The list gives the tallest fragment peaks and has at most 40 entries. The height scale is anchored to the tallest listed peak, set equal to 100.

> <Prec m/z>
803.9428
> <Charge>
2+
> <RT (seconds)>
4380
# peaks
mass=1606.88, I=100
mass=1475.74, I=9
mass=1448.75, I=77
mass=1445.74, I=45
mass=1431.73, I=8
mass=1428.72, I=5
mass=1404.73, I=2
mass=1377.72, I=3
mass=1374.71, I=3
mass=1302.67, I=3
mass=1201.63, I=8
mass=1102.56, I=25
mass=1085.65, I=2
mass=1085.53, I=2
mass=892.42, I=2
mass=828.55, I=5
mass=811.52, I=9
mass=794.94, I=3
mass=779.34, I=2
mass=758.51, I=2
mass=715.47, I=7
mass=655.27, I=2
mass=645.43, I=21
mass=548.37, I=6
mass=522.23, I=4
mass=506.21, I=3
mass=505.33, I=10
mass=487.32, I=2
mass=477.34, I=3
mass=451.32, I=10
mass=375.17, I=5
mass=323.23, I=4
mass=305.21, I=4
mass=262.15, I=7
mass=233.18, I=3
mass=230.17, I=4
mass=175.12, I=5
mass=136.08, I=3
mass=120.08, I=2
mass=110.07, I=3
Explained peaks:
175.12,y1 +R
262.15,y2 +S
522.23,y4 +ME
779.34,y6 +QE
892.42,y7 +I
1102.56,y9 +PL
1201.63,y10 +V
505.33,b2 +(+304.21)-TV
715.47,b4 +PL
828.55,b5 +I
1085.65,b7 +QE
1085.53,y9-NH3
487.32,b2-H2O
477.34,a2
794.94,prec-H2O^2
1606.88,prec
305.21,intact tag
Call: (+304.21)-TVPLIQEMESR
Posterior probability: 0.99
Chemical formula: C63[13C]7H120N16[15N]2O22S
Explained intensity: 45%
Bond coverage: 7 of 10
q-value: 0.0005
Neutral mass: 1605.871 Da
Order not fixed by the main ion series: P3-L4, Q6-E7, M8-E9

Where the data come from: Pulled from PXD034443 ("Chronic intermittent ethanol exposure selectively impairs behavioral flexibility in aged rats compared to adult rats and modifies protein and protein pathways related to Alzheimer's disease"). The sample material stems from Rattus norvegicus. Proteins were proteolysed with trypsin. Analysis was carried out on Q Exactive HF.